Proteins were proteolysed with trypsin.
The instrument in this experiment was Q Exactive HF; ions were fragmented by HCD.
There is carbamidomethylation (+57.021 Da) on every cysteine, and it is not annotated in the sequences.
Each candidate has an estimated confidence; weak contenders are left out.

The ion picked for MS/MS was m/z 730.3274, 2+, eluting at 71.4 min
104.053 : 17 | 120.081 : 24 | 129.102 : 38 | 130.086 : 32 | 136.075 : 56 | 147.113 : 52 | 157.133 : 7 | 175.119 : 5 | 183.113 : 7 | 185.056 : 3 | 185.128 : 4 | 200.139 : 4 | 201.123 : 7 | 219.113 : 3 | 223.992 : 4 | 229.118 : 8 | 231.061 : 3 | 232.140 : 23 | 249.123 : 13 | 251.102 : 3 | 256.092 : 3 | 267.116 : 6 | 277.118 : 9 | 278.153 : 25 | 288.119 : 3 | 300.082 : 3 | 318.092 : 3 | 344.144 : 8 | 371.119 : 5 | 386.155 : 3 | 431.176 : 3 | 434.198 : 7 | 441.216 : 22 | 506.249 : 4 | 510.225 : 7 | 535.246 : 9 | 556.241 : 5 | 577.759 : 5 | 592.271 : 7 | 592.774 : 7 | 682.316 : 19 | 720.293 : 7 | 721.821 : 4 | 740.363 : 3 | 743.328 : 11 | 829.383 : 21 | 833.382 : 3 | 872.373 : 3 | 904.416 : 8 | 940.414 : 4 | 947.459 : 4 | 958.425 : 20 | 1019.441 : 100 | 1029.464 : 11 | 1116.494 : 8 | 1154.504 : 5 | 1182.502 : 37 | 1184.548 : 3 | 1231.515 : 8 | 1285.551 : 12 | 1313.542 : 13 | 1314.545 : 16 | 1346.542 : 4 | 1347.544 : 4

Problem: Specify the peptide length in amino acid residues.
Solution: A total of 13 residues.

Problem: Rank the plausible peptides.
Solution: LDDSAEFFTSDGR (prob. 90%)

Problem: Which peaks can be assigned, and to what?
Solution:
175.12 y1+
232.14 y2+
434.20 y4+
535.25 y5+
682.32 y6+
829.38 y7+
958.43 y8+
1029.46 y9+
1116.49 y10+
1231.52 y11+
1346.54 y12+
229.12 b2+
344.14 b3+
431.18 b4+
940.41 y8-H2O+
201.12 a2+
288.12 int(SAE)
300.08 int(DDS-H2O)
318.09 int(DDS)
120.08 imm F
1347.54 y12+ 13C
Likely co-fragmented peptide: FEGDRDLADYMK [z=2] - y1+ 147.11, b2+ 277.12, y2+ 278.15, y3+ 441.22, y4+ 556.24, b6+ 720.29, y6+ 740.36, b7+ 833.38, b8+ 904.42, b9+ 1019.44, b10+ 1182.50, b11+ 1313.54